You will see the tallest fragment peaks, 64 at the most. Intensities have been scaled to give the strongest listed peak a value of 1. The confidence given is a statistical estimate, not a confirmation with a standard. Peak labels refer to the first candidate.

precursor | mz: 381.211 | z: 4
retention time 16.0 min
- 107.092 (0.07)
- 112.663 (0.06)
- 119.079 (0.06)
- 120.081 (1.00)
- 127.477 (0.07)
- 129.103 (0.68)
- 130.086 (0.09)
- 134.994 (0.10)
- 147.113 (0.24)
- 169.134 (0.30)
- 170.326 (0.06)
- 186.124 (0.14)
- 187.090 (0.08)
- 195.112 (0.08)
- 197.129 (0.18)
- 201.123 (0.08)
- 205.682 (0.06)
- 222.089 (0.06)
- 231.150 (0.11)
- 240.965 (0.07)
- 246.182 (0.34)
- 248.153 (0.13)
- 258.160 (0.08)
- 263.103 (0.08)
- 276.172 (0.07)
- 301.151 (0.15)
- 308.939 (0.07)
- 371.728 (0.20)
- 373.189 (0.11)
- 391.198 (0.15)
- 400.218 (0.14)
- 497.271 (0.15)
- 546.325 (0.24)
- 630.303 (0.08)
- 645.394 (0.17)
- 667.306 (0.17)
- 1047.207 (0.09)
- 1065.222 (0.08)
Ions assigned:
147.11  y1
246.18  y2
276.17  b2
391.20  b3
129.10  y1-H2O
130.09  y1-NH3
258.16  b2-H2O
373.19  b3-H2O
630.30  b10-NH3++
120.08  immonium F
Likeliest peptide: KFDFDNILPWVK (0.55) / another sequence or form (0.45)

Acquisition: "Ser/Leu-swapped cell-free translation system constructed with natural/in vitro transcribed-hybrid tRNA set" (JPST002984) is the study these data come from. Peptides translated from model mRNAs (M2/M3 with CU(U/C) or UC(U/C) codons) in an E. coli reconstituted cell-free translation system were analysed by LC-MS to assess amino acid misincorporation under a Ser/Leu-swapped genetic code. Conditions of this sample: organism: none (cell-free translation system, Escherichia coli components); material: cell-free translation products (peptides). The proteins underwent trypsin digestion. Instrument: Q Exactive (fragmentation by HCD).